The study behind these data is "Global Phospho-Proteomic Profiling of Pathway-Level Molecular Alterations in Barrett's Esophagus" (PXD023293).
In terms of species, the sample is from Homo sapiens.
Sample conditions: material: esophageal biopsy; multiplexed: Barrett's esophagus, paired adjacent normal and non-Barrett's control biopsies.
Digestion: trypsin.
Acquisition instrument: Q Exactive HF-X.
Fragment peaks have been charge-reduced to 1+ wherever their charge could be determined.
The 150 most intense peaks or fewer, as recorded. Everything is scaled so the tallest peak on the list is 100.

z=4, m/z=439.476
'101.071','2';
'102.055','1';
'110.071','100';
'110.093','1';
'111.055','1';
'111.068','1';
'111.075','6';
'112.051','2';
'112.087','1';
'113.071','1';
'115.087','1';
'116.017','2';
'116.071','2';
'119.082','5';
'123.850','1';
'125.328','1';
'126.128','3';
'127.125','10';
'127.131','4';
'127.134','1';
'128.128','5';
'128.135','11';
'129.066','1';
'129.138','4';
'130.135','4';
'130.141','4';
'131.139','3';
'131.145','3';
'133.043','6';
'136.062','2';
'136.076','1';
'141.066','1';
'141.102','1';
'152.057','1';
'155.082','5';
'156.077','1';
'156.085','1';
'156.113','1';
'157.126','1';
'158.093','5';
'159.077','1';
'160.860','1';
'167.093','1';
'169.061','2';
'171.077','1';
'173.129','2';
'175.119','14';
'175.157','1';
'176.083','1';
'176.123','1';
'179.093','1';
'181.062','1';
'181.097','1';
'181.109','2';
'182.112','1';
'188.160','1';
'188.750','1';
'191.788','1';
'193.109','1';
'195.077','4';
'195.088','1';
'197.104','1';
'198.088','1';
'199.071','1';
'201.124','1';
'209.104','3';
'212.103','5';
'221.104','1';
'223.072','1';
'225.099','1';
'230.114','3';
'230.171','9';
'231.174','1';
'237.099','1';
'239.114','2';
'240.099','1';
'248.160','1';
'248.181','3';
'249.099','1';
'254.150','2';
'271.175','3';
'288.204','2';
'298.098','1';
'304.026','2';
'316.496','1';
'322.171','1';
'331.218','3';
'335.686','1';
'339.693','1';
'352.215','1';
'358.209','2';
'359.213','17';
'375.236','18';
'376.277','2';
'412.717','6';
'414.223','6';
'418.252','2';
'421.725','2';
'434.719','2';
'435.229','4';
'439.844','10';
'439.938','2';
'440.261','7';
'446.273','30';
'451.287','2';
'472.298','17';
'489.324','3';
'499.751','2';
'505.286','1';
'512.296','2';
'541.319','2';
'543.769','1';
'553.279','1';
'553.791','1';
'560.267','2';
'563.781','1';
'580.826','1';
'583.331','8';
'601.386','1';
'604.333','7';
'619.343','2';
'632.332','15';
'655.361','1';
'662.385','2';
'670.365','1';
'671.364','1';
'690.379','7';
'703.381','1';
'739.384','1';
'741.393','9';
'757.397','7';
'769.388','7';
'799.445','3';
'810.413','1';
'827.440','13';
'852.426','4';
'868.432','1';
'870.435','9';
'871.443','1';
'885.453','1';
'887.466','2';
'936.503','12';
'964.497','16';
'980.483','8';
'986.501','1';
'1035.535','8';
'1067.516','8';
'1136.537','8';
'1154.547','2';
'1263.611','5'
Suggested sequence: [TMT6plex]-ELC[Carbamidomethyl]HTQSSHASLR
Certainty: confident
Molecular formula: C69[13C]4H120N23[15N]O24S; Theoretical neutral mass: 1753.8733 Da; Bonds covered: 12 of 12; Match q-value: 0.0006; Source protein: Ribosome-binding protein 1 (RRBP1, Q9P2E9); Residues: 890-902
Labelled peaks: 101.071 Q immonium, 102.055 E immonium, 110.071 H immonium, 112.087 R-NH3 immonium, 126.128 reporter ion, 127.125 reporter ion, 127.131 reporter ion, 127.134 reporter ion, 128.128 reporter ion, 128.135 reporter ion, 129.138 reporter ion, 130.135 reporter ion, 130.141 reporter ion, 131.139 reporter ion, 131.145 reporter ion, 133.043 C(cam) immonium, 141.066 AS-H2O internal, 158.093 y1-NH3+, 159.077 AS internal, 173.129 SL-CO internal, 175.119 y1+, 176.123 y1+ M+1, 181.109 HA-CO internal, 197.104 SH-CO internal, 201.124 SL internal, 209.104 HA internal, 212.103 TQ-H2O internal, 221.104 HT-H2O internal, 225.099 SH internal, 230.114 TQ internal, 230.171 whole tag, 231.174 whole tag M+1, 239.114 HT internal, 271.175 y2-NH3+, 288.204 y2+, 298.098 C[Carbamidomethyl]H internal, 331.218 a1+, 335.686 y6++, 358.209 y3-NH3+, 359.213 b1+, 375.236 y3+, 434.719 y8-NH3++, 446.273 y4+, 472.298 b2+, 499.751 b6++, 553.279 y10-H2O++, 583.331 y5+, 604.333 a3+, 632.332 b3+, 670.365 y6+, 739.384 y7-H2O+, 741.393 a4+, 757.397 y7+, 769.388 b4+, 852.426 b5-H2O+, 868.432 y8-NH3+, 870.435 b5+, 871.443 b5+ M+1, 885.453 y8+, 980.483 b6-H2O+, 986.501 y9+, 1067.516 b7-H2O+, 1154.547 b8-H2O+